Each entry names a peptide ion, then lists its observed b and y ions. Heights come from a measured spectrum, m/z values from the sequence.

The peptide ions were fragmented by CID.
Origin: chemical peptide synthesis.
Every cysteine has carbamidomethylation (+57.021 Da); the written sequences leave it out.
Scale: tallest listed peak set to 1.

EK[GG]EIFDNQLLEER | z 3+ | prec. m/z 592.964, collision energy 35
175.119	0.030 y1
273.648	0.020 y4++
304.162	0.090 y2
330.190	0.060 y5++
372.188	0.080 b2
381.195	0.020 b5++
394.219	0.030 y6++
433.204	0.510 y3
451.241	0.060 y7++
495.730	0.080 b7++
501.230	0.050 b3
508.754	0.070 y8++
546.288	1.000 y4
559.759	0.270 b8++
582.288	0.550 y9++
614.314	0.080 b4
616.301	0.420 b9++
638.830	0.020 y10++
659.372	0.490 y5
672.843	0.140 b10++
703.352	0.020 y11++
737.365	0.080 b11++
761.383	0.110 b5
787.431	0.050 y6
801.886	0.020 b12++
824.420	0.020 y12++
876.410	0.050 b6
901.474	0.020 y7
990.453	0.020 b7
1016.501	0.010 y8
1118.511	0.040 b8

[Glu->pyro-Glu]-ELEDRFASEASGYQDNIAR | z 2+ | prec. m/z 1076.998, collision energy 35
473.283	0.350 y4
588.310	0.030 y5
625.294	0.050 b5
716.369	0.020 y6
772.362	0.020 b6
843.400	1.000 b7
879.432	0.030 y7
900.419	0.350 y16++
930.432	0.030 b8
936.453	0.090 y8
954.424	0.010 b17++
1023.485	0.110 y9
1059.474	0.170 b9
1094.522	0.240 y10
1130.511	0.070 b10
1217.543	0.050 b11
1223.565	0.050 y11
1274.565	0.050 b12
1310.597	0.120 y12
1381.634	0.090 y13
1437.628	0.040 b13
1528.703	0.100 y14
1565.687	0.030 b14
1680.714	0.400 b15
1794.757	0.030 b16
1907.841	0.010 b17
1978.878	0.040 b18

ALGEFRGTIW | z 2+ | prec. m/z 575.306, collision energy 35
185.128	0.050 b2
205.097	0.320 y1
242.150	0.020 b3
318.181	0.130 y2
371.193	0.060 b4
416.719	0.020 b8++
473.261	0.090 b9++
476.250	0.040 y4
483.246	0.150 y8++
518.261	0.030 b5
539.788	0.040 y9++
632.352	0.050 y5
674.362	0.090 b6
731.383	0.010 b7
779.420	0.160 y6
832.431	0.200 b8
908.462	0.030 y7
945.515	1.000 b9
965.484	0.350 y8

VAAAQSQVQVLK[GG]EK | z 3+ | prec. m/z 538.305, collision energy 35
171.113	0.040 b2
242.150	0.020 b3
276.155	0.010 y2
313.187	0.010 b4
365.727	0.010 y5++
429.756	0.020 y6++
441.246	0.020 b5
479.290	0.030 y7++
518.293	0.060 y3
586.835	0.070 y9++
631.377	0.100 y4
650.865	0.050 y10++
656.336	0.050 b7
686.383	0.140 y11++
721.902	1.000 y12++
730.446	0.070 y5
755.405	0.020 b8
757.420	0.210 y13++
858.504	0.040 y6
883.463	0.030 b9
957.573	0.010 y7
982.532	0.010 b10

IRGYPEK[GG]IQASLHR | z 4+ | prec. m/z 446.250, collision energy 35
156.593	0.010 y2++
175.119	0.040 y1
213.135	0.020 y3++
245.642	0.020 b4++
256.651	0.050 y4++
270.192	0.020 b2
292.169	0.050 y5++
294.169	0.160 b5++
312.178	0.150 y2
327.214	0.020 b3
356.198	0.240 y6++
358.690	0.110 b6++
399.223	0.010 y9+++
400.556	0.050 b9+++
412.741	0.380 y7++
424.235	0.030 b10+++
425.262	0.300 y3
431.574	1.000 y10+++
479.759	0.220 b7++
490.277	0.600 b4
490.940	0.150 b12+++
512.294	0.170 y4
533.809	0.270 y8++
536.301	0.060 b8++
536.627	0.070 b13+++
556.969	0.260 y13+++
583.331	0.220 y5
587.330	0.020 b5
598.331	0.080 y9++
600.330	0.050 b9++
635.849	0.050 b10++
646.857	0.080 y10++
679.365	0.050 b11++
711.390	0.040 y6
716.373	0.110 b6

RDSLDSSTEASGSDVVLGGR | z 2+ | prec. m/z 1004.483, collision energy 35
359.167	0.020 b3
402.246	0.020 y4
472.251	0.050 b4
501.314	0.030 y5
573.791	0.010 y12++
587.278	0.720 b5
600.383	0.530 y6
674.310	0.020 b6
704.795	0.030 b14++
715.410	0.020 y7
761.342	0.020 b7
768.860	0.010 y16++
802.442	0.010 y8
803.863	0.020 b16++
859.463	0.040 y9
860.405	0.010 b17++
862.390	0.020 b8
926.432	0.010 y19++
946.495	0.070 y10
991.433	0.150 b9
1017.532	0.200 y11
1062.470	0.040 b10
1146.575	0.020 y12
1149.502	0.030 b11
1206.523	0.020 b12
1247.623	0.040 y13
1293.555	0.020 b13
1334.655	0.040 y14
1408.582	0.550 b14
1421.687	1.000 y15
1507.651	0.040 b15
1536.714	0.020 y16
1606.719	0.050 b16
1719.803	0.030 b17
1736.830	0.120 y18
1833.846	0.030 b19
1851.857	0.030 y19

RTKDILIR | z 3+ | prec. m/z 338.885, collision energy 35
175.119	0.100 y1
193.629	0.010 b3++
201.147	0.240 y3++
251.143	0.660 b4++
258.156	0.200 b2
288.203	0.580 y2
307.685	0.610 b5++
315.203	0.020 y5++
364.227	0.060 b6++
379.250	0.010 y6++
386.251	0.310 b3
401.287	1.000 y3
420.769	0.030 b7++
429.774	0.020 y7++
501.278	0.270 b4
514.371	0.300 y4
614.362	0.050 b5
629.398	0.070 y5

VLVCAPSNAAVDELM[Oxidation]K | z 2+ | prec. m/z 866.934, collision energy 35
294.148	0.020 y2
312.228	0.030 b3
407.232	0.030 y3
472.259	0.050 b4
536.275	0.060 y4
543.296	0.170 b5
595.790	0.070 y11++
631.308	0.030 y12++
640.349	0.020 b6
651.302	0.220 y5
711.324	0.210 y13++
750.370	0.100 y6
760.858	0.300 y14++
817.400	0.030 y15++
821.407	0.120 y7
841.424	0.020 b8
892.444	0.060 y8
912.461	0.060 b9
983.498	0.040 b10
1006.487	0.030 y9
1082.566	0.110 b11
1093.519	0.030 y10
1190.572	1.000 y11
1197.593	0.050 b12
1261.609	0.250 y12
1326.636	0.030 b13
1421.640	0.130 y13
1439.720	0.020 b14
1520.708	0.020 y14
1586.755	0.020 b15

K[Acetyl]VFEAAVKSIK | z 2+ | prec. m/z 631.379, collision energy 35
260.197	0.020 y2
270.181	0.210 b2
347.229	0.110 y3
417.250	0.110 b3
458.269	0.010 b8++
475.324	0.110 y4
496.792	0.080 y9++
501.785	0.030 b9++
546.292	0.100 b4
574.392	0.100 y5
617.329	0.050 b5
645.429	0.140 y6
688.366	0.060 b6
716.466	0.260 y7
787.435	0.100 b7
845.509	0.260 y8
915.530	0.020 b8
992.578	1.000 y9
1002.562	0.050 b9
1091.646	0.040 y10
1115.646	0.070 b10

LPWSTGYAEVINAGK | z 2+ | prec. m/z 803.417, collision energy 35
275.171	0.050 y3
389.214	0.170 y4
397.223	0.120 b3
484.255	0.080 b4
502.298	0.190 y5
511.269	0.010 y10++
585.303	0.050 b5
601.367	0.230 y6
642.325	0.050 b6
698.349	0.150 y13++
730.409	0.270 y7
746.875	1.000 y14++
876.425	0.060 b8
964.510	0.300 y9
1005.468	0.100 b9
1021.531	0.740 y10
1104.536	0.180 b10
1122.579	0.520 y11
1209.611	0.700 y12
1217.620	0.130 b11
1331.663	0.050 b12
1395.690	0.390 y13
1402.700	0.070 b13
1459.722	0.030 b14
1492.743	0.010 y14

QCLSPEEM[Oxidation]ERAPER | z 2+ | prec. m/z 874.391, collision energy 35
401.214	0.200 y3
472.251	0.400 y4
517.240	0.200 y8++
628.353	0.400 y5
638.768	0.200 b10++
730.346	0.200 y12++
787.335	0.200 b13++
810.361	1.000 y13++
844.351	0.600 b7
904.431	0.400 y7
1033.473	0.400 y8

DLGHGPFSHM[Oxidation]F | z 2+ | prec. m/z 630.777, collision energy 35
229.118	0.070 b2
240.614	0.020 b5++
286.140	0.020 b3
289.140	0.020 b6++
313.122	0.230 y2
342.644	0.140 y5++
362.674	0.010 b7++
391.171	0.020 y6++
406.190	0.060 b8++
419.681	0.020 y7++
423.199	0.320 b4
450.181	0.130 y3
474.720	0.340 b9++
480.220	0.290 b5
488.211	0.290 y8++
516.721	0.730 y9++
537.213	0.250 y4
548.237	1.000 b10++
573.263	0.670 y10++
577.273	0.550 b6
684.281	0.070 y5
724.341	0.270 b7
781.334	0.390 y6
811.373	0.150 b8
838.355	0.880 y7
948.432	0.330 b9
975.414	0.040 y8
1032.436	0.090 y9
1095.468	0.030 b10